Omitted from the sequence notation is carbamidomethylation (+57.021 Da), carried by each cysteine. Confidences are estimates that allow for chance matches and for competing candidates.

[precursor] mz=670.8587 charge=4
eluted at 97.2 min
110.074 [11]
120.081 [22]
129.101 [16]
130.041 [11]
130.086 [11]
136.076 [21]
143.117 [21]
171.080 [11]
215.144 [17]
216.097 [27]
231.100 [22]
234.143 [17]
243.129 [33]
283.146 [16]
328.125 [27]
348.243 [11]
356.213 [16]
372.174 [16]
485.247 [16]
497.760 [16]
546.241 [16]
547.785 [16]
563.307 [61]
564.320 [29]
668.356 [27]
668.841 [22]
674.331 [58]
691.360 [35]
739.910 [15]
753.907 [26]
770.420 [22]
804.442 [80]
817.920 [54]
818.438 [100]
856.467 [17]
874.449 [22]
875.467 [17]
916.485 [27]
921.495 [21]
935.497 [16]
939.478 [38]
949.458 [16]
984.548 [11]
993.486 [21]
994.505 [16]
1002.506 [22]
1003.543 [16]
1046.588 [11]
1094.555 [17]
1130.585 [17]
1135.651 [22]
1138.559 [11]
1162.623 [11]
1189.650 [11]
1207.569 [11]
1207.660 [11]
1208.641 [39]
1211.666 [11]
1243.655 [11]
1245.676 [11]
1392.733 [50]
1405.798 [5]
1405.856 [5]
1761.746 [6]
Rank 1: TEINELRHTLQGLEIELQSELSK
How sure: secure, 99%
Modified residues: none; Elemental formula: C115H194N32O41; Theoretical neutral mass: 2679.4079 Da; Share of listed intensity explained: 38%
Peak identities: 804.442 [y7], 563.307 [y5], 674.331 [y6-NH3], 817.920 [b14²⁺], 1392.733 [b12], 691.360 [y6], 668.356 [b11²⁺], 231.100 [b2], 856.467 [b7], 234.143 [y2], 1094.555 [b9], 129.101 [y1-H2O], 372.174 [int EIE], 547.785 [b9²⁺], 110.074 [immonium H], 1046.588 [y9], 1207.660 [b10], 130.086 [y1-NH3], 1189.650 [b10-H2O]

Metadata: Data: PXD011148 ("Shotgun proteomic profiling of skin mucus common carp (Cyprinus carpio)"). Source organism: Cyprinus carpio. Experimental condition: material: skin mucus; treatment: Ichthyophthirius multifiliis exposure by cohabitation; time: 1 day post-exposure; group: exposed 1 day. Protein cleavage by trypsin. Acquired on TripleTOF 5600.